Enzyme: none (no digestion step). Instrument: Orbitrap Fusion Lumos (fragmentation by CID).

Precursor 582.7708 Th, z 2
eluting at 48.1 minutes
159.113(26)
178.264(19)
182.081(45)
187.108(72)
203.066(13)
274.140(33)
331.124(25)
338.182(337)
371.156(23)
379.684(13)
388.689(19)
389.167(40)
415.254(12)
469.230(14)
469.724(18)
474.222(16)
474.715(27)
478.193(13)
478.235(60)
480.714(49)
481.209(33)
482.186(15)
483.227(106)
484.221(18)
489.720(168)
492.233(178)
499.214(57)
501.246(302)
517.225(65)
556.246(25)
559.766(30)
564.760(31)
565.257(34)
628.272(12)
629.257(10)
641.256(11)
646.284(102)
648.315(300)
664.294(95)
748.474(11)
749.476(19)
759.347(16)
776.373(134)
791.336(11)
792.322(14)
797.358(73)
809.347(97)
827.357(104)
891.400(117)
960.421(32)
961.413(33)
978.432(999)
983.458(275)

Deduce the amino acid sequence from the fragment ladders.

The precursor sits at m/z 582.7708 with charge 2+, so the neutral mass is 1163.527 Da.

The y-ion series, read from the C-terminus, with a start of 19.018 (water plus a proton):
y1 182.081: +163.063 = Y
y2 338.182: +156.101 = R
y3 501.246: +163.064 = Y
y4 648.315: +147.069 = F
y5 776.373: +128.058 = Q
y6 891.400: +115.027 = D
y7 978.432: +87.032 = S
From the last y ion up to MH+: 186.10 = a gap, perhaps S + V

b ions read from the N-terminal end; the starting point is a proton (1.007):
b2 187.108: +186.101 = a gap, perhaps S + V
b3 274.140: +87.032 = S
b4 389.167: +115.027 = D
b5 517.225: +128.058 = Q
b6 664.294: +147.069 = F
b7 827.357: +163.063 = Y
b8 983.458: +156.101 = R
The last b ion falls 163.07 short of MH+ minus water, which corresponds to Y

What the steps support is [186.101]SDQFYRY; they leave the rest open.

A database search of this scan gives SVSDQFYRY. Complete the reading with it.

Gap 186.101 -> SV (186.100)
Total: 1163.525 Da calculated, 1163.527 Da from the precursor.

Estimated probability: 0.99
Interpreted peaks: a(2) 159.11; y(1) 182.08; b(2) 187.11; int(SD) 203.07; b(3) 274.14; int(SDQ) 331.12; y(2) 338.18; b(4)-H2O 371.16; y(5)^2 388.69; b(4) 389.17; int(SDQF) 478.19; y(7)-H2O^2 480.71; y(7)-NH3^2 481.21; b(8)-H2O^2 483.23; y(3)-NH3 484.22; y(7)^2 489.72; b(8)^2 492.23; b(5)-H2O 499.21; y(3) 501.25; b(5) 517.23; b(6)-H2O 646.28; y(4) 648.32; b(6) 664.29; y(5)-NH3 759.35; y(5) 776.37; b(7)-H2O 809.35; b(7) 827.36; y(6) 891.40; y(7)-H2O 960.42; y(7)-NH3 961.41; y(7) 978.43; b(8) 983.46